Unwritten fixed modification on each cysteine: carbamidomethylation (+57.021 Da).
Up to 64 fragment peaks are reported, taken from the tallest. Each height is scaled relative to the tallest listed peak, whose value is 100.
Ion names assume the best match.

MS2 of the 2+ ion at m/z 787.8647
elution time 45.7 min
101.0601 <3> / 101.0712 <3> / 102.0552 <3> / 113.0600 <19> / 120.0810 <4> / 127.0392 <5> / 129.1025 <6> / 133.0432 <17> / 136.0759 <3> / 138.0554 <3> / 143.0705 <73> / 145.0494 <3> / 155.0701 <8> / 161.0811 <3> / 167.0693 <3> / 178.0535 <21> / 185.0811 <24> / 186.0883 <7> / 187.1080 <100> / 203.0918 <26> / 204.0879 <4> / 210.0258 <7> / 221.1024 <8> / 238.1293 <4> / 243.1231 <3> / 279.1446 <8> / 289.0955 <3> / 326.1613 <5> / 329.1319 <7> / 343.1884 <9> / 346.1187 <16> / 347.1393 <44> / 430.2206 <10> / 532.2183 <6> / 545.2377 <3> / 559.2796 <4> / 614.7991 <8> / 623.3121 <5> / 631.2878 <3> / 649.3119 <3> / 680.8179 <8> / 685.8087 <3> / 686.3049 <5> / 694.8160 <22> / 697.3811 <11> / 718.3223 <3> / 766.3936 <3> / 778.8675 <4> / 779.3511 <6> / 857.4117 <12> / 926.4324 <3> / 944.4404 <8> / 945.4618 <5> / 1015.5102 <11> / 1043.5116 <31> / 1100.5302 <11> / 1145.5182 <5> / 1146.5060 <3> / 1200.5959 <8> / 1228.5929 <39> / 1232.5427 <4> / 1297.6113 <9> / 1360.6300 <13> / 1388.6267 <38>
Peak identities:
y(2) +PA	187.1080
y(3) +C	347.1393
y(5) +GQ	532.2183
y(6) +V	631.2878
y(7) +S	718.3223
y(11)	1145.5182
y(12) +S	1232.5427
b(2) +WR	343.1884
b(3) +S	430.2206
b(6) +PGL	697.3811
b(7) +C	857.4117
b(8) +S	944.4404
b(9) +V	1043.5116
b(10) +G	1100.5302
b(11) +Q	1228.5929
b(11)^2+	614.7991
b(12) +C	1388.6267
b(12)^2+	694.8160
b(2)-NH3	326.1613
b(8)-H2O	926.4324
b(12)-H2O^2+	685.8087
b(12)-NH3^2+	686.3049
a(9)	1015.5102
a(11)	1200.5959
a(12)	1360.6300
prec-H2O^2+	778.8675
prec-NH3^2+	779.3511
int. GQ	186.0883
int. QC	289.0955
int. GQC	346.1187
immonium Q	101.0712
immonium C(cam)	133.0432
First choice: WRSPGLCSVGQCPA [50%]; else RWSPGLCSVGQCPA [50%]
Measured neutral mass: 1573.715 Da

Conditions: The sample comes from Homo sapiens. The sample: genotype: wild type. Measurement was carried out with no protease digestion. MS used: Orbitrap Exploris 480.